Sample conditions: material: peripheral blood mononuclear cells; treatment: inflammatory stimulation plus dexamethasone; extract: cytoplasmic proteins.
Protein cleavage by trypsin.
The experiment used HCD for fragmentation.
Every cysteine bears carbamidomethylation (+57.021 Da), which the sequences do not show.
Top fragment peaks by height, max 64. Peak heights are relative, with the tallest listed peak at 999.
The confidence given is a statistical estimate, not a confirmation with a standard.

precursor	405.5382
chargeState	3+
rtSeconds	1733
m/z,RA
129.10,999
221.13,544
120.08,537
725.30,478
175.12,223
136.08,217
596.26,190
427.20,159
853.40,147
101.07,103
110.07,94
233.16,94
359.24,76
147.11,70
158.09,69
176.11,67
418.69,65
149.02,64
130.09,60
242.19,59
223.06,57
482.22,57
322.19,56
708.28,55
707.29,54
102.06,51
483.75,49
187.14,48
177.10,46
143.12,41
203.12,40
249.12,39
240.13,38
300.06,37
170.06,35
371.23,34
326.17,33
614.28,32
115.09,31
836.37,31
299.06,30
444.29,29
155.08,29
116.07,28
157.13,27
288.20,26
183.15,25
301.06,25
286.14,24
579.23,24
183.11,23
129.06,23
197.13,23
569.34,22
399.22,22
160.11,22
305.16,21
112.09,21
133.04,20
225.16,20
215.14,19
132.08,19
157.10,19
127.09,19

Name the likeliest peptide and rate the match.
#1 TFLKENCFR | 99%

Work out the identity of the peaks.
102.06 imm E
112.09 imm R-NH3
120.08 imm F
133.04 imm C(cam)
158.09 y1-NH3
175.12 y1
221.13 a2
242.19 internal-LK
249.12 b2
305.16 y2-NH3
322.19 y2
418.69 y6-NH3++
427.20 y6++
482.22 y3
483.75 y7++
579.23 y4-NH3
596.26 y4
707.29 y5-H2O
708.28 y5-NH3
725.30 y5
836.37 y6-NH3
853.40 y6

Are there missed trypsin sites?
1 found, after K4.

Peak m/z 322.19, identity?
m/z 322.19 corresponds to y2, i.e. the last 2 residues (FR), charge 1+.